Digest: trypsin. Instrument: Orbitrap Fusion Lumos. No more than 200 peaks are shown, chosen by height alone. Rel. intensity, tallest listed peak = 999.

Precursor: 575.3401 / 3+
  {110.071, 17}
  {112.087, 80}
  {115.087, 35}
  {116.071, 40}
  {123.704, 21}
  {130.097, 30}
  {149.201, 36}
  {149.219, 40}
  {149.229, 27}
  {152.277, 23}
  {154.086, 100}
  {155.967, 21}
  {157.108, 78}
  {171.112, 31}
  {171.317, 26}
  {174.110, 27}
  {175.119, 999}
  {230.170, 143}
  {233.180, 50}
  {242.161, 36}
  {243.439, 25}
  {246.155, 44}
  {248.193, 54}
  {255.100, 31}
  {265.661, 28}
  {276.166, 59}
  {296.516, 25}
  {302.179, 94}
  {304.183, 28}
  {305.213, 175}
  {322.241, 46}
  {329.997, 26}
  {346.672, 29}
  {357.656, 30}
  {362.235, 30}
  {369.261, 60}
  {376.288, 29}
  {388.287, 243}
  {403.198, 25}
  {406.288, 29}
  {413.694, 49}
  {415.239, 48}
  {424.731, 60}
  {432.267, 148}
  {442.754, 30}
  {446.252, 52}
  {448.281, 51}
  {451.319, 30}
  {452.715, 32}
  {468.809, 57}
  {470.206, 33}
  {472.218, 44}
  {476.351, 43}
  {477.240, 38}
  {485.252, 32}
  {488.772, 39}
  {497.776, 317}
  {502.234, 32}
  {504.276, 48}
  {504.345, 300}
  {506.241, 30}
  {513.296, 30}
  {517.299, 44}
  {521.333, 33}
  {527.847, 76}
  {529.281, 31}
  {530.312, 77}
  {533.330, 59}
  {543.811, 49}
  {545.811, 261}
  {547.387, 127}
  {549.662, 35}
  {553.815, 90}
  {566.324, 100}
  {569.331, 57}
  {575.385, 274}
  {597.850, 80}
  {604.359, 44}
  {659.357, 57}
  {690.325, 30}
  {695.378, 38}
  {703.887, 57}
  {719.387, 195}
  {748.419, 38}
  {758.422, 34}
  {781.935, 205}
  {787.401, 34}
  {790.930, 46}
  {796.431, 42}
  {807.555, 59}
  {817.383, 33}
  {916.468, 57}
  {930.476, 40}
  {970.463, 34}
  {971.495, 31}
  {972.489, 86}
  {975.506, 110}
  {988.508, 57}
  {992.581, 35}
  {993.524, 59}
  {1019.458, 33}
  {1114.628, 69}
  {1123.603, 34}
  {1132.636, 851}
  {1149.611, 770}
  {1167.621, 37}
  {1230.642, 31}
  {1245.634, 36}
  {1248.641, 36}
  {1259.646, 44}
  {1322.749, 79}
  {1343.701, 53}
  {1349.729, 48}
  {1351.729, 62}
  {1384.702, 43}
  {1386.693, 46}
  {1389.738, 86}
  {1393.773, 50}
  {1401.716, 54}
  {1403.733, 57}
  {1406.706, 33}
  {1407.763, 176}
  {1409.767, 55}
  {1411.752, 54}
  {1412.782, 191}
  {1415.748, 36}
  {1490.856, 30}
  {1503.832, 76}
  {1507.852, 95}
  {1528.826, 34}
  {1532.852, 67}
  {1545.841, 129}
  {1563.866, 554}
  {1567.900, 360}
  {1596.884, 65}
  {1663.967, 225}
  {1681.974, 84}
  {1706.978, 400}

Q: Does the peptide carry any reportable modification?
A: Yes, record a TMTpro tag on the N-terminus and a TMTpro tag on K1.

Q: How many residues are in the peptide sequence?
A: A total of 9 residues.

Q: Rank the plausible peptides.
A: [TMTpro]-K[TMTpro]AQEEQARR
Chance of being right: 0.99

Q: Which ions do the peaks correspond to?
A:
  175.119 y1
  305.213 intact tag
  112.087 R-NH3 immonium
  597.850 b5²⁺
  1322.749 b6
  157.108 y1-H2O
  530.312 y4
  1532.852 b8-NH3
  369.261 b1²⁺
  533.330 b4²⁺
  468.809 b3²⁺
  569.331 precursor-H2O³⁺
  659.357 y5
  970.463 y8-NH3
  265.661 y4²⁺

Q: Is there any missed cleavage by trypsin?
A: 2 left uncut: after K1 and R8.